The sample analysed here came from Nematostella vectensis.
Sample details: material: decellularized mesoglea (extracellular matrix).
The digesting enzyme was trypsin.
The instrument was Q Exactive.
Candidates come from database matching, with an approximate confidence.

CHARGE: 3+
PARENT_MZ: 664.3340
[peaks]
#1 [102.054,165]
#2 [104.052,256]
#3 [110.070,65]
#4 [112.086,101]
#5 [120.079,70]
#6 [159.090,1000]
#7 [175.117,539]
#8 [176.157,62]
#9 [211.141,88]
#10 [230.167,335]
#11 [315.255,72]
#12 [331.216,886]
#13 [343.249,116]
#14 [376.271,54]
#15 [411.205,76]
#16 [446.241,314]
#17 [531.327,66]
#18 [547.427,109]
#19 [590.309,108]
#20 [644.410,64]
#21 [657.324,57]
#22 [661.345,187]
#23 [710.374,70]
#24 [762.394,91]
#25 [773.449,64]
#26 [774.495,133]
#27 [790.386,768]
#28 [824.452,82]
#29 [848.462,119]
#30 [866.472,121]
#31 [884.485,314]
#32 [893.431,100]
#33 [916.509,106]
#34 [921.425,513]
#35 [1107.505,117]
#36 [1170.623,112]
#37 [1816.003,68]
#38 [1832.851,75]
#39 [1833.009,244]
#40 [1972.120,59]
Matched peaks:
175.117	y1 +R
331.216	y2 +R
446.241	y3 +D
884.485	y7
343.249	b1 +(tmt)-L
590.309	b3 +SC(cam)
661.345	b4 +A
790.386	b5 +E
921.425	b6 +M
1107.505	b7 +W
657.324	y5-NH3
866.472	y7-H2O
315.255	a1
762.394	a5
893.431	a6
211.141	internal PL
710.374	internal PLLDDR
102.054	E immonium
104.052	M immonium
112.086	R-NH3 immonium
159.090	W immonium
230.167	whole tag
Candidate: (tmt)-LSC(cam)AEMWPLLDDRR (confidence 0.99)
Chemical formula: C83[13C]4H140N23[15N]O25S2 | Calculated monoisotopic mass: 1989.9967 Da | Precursor error: -8.3 ppm | Organism: Nematostella vectensis